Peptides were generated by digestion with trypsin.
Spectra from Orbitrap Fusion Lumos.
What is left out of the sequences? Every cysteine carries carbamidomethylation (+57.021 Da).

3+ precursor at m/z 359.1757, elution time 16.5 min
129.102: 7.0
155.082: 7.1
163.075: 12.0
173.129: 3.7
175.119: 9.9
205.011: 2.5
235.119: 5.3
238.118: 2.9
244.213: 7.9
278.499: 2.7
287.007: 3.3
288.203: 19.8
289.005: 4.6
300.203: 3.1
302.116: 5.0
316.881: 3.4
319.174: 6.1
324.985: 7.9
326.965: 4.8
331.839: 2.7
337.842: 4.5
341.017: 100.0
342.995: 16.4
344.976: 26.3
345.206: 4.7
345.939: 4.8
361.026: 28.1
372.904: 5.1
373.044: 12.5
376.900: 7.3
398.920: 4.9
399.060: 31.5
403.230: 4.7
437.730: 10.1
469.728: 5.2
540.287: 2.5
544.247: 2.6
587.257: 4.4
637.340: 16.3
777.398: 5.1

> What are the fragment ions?
175.119 is y1 +R, 288.203 is y2 +I, 403.230 is y3 +D, 540.287 is y4 +H, 637.340 is y5 +P, 319.174 is y5 2+, 469.728 is y8 2+ +PGM(ox), 235.119 is b2 +HP, 777.398 is y7-CH4SO, 437.730 is y8-CH4SO 2+, 337.842 is p-CH4SO 3+

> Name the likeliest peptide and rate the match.
HPGM(ox)PHDIR
Estimated confidence: confident, 99%

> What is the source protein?
T-complex protein 1 subunit zeta (EHI_178980, C4LUW1), residues 798 to 806; the same sequence is also encoded elsewhere (other genes: 1).

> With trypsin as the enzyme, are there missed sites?
No missed sites.

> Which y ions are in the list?
y1, y2, y3, y4, y5 and y8.

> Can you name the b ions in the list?
b2.